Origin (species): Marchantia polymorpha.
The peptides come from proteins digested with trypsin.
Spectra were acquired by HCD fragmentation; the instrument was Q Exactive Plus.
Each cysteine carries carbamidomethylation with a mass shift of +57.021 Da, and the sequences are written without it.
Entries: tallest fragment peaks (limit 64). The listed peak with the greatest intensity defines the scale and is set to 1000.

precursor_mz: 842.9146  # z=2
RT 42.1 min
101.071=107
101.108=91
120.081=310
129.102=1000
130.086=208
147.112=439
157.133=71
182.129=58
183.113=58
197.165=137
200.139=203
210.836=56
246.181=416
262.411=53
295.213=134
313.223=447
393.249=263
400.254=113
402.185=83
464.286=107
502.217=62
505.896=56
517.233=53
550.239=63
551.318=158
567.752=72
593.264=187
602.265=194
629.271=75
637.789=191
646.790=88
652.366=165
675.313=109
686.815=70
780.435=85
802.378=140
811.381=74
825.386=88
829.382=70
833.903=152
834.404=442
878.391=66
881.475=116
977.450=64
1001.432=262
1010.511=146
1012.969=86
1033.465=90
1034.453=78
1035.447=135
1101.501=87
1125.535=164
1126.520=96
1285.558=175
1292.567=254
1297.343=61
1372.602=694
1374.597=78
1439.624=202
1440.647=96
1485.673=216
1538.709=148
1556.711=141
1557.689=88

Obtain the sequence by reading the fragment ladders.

For precursor m/z 842.9146 and charge 2+: neutral mass 1683.815 Da.

From the C-terminus, the y series, with water plus one proton (19.018) as its origin:
y1 147.112: +128.094 = K
y2 246.181: +99.069 = V
y3 393.249: +147.068 = F
y4 464.286: +71.037 = A
y5 551.318: +87.032 = S
y6 652.366: +101.048 = T
y8 881.475: +229.109 = possibly Q + T
y9 1010.511: +129.036 = E
y10 1125.535: +115.024 = D
y11 1285.558: +160.023 = C(+57.02)
y12 1372.602: +87.044 = S
y13 1485.673: +113.071 = L/I
y14 1556.711: +71.038 = A
MH+ - last y ion: 128.11 = K

Start at 1.007 (a proton) and follow the b series from the N-terminus:
b2 200.139: +199.132 = possibly A + K
b3 313.223: +113.084 = L/I
b4 400.254: +87.031 = S
b6 675.313: +275.059 = possibly C(+57.02) + D
b? 1033.465: +358.152 = residues left unassigned
b? 1292.567: +259.102 = possibly C(+57.02) + V, or M + Q
b? 1439.624: +147.057 = F
b? 1538.709: +99.085 = V
What is left from the last b ion to MH+ less water: 128.10 = K

These singly charged ions give only part of the sequence: KALSCDE(229.109 Da)TSAFVK. I and L are not distinguished.

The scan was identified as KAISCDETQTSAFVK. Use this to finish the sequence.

229.109 = TQ (calculated 229.106)
The peptide's calculated mass is 1683.814 Da.

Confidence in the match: 99%
Peak identities:
101.071 imm Q
101.108 a1
120.081 imm F
129.102 y1-18
130.086 y1-17
147.112 y1
182.129 b2-18
183.113 b2-17
200.139 b2
246.181 y2
295.213 b3-18
313.223 b3
393.249 y3
400.254 b4
464.286 y4
517.233 b9^2+
551.318 y5
567.752 b10^2+
602.265 b11-18^2+
637.789 b12-18^2+
646.790 b12^2+
652.366 y6
675.313 b6
833.903 p-18^2+
834.404 p-17^2+
881.475 y8
1010.511 y9
1033.465 b9
1125.535 y10
1285.558 y11
1292.567 b12
1372.602 y12
1439.624 b13
1485.673 y13
1538.709 b14
1556.711 y14